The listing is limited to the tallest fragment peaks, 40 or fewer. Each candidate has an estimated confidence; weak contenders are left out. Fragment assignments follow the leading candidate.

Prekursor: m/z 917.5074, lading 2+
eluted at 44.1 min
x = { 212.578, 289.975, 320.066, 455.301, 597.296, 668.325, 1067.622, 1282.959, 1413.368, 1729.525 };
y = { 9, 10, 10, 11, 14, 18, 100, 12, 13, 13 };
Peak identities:
m/z 1067.622: y10
m/z 597.296: b6
m/z 668.325: b7
Best hit: (pyro)-QVSIGEAVPGEQVLLVGR - toss-up
Observed mass: 1833.000 Da

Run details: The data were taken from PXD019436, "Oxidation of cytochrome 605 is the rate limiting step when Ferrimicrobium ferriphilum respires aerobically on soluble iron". Sample origin: Ferrimicrobium acidiphilum DSM 19497. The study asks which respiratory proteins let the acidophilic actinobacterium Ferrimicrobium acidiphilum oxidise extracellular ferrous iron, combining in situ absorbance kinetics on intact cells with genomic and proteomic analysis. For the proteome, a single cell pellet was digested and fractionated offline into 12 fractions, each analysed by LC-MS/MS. Sample details: strain: DSM 19497; material: cells. The protease here was trypsin. Fragmentation was carried out by HCD, with Orbitrap Fusion as the instrument.